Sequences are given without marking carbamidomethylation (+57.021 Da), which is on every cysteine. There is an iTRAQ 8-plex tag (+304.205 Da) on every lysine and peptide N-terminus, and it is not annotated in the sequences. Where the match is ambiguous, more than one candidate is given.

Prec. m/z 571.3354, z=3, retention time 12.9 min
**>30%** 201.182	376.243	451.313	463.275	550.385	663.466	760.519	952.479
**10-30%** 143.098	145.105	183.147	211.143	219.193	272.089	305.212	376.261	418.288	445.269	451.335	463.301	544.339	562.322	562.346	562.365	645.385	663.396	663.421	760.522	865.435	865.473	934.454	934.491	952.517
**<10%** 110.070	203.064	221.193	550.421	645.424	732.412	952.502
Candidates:
1. ASVTSDSPLVK [99%]
Chemical formula: C61[13C]14H130N18[15N]2O24; Mass error: -7.8 ppm; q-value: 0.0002
Ion assignments: int PL-28 (183.147), int SD (203.064), int PL (211.143), cleaved tag (305.212), b1 (376.243), b2-18 (445.269), y1 (451.313), b2 (463.275), b3-18 (544.339), y2 (550.385), b3 (562.346), b4-18 (645.385), b4 (663.396), y3 (663.466), b5-18 (732.412), y4 (760.522), b6 (865.473), b7-18 (934.491), b7 (952.479)

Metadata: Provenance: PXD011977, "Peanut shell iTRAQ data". The sample derives from Arachis hypogaea. Sample details: run type: fraction series; material: shell; extract: high-pH reversed-phase peptide fraction; itraq channels: mixed treatment conditions. Digested with trypsin. The instrument in this experiment was TripleTOF 5600.